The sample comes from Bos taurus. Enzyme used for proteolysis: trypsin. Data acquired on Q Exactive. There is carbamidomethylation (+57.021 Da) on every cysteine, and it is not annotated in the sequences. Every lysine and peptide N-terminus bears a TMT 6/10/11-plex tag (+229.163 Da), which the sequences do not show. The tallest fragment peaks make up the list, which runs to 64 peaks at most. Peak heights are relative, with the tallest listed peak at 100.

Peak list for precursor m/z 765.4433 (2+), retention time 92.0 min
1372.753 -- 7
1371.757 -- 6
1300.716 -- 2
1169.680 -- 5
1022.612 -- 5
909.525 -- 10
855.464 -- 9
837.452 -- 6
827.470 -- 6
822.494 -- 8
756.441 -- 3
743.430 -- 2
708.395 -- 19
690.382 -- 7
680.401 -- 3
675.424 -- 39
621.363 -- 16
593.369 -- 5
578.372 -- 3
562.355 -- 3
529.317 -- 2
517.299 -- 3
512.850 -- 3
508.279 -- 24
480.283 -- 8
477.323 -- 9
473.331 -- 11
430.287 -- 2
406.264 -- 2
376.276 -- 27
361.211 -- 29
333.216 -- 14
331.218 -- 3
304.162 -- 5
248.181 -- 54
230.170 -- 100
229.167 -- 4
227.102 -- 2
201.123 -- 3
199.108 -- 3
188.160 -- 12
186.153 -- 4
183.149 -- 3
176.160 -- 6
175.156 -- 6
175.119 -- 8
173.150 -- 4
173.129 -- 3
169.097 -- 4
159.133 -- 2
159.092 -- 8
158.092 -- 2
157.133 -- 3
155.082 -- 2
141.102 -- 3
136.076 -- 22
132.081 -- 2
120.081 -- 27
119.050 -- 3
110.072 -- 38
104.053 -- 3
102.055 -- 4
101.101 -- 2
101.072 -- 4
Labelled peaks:
mz,ion
104.053,M immonium
120.081,F immonium
173.129,int LS-CO
199.108,int PT
201.123,int LS
230.170,whole tag
333.216,a1
361.211,b1
376.276,y1
477.323,y2
480.283,a2
508.279,b2
578.372,y3
593.369,a3
621.363,b3
675.424,y4
680.401,a4
690.382,b4-H2O
708.395,b4
756.441,prec-H2O++
822.494,y5
827.470,a5
837.452,b5-H2O
855.464,b5
909.525,y6
1022.612,y7
1169.680,y8
Leading candidate: MFLSFPTTK (very high, 99%)
PTMs: only the fixed ones; Error: -0.6 ppm; Backbone bonds with an ion: 8 of 8; Order taken from the database: none